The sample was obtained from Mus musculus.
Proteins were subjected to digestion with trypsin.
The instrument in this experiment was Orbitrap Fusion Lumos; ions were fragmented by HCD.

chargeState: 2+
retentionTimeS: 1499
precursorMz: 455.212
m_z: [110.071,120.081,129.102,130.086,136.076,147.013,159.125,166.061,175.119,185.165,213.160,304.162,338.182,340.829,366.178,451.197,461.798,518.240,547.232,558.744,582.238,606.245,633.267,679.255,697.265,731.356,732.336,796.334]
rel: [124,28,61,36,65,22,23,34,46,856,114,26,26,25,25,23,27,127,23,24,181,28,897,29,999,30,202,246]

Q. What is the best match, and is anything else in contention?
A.
  LVDMM(+15.99)ER | probable, 95%

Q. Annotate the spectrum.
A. 175.119 [y1]; 185.165 [a2]; 213.160 [b2]; 304.162 [y2]; 451.197 [y3]; 518.240 [y4-CH4SO]; 582.238 [y4]; 633.267 [y5-CH4SO]; 679.255 [y5-H2O]; 697.265 [y5]; 732.336 [y6-CH4SO]; 796.334 [y6]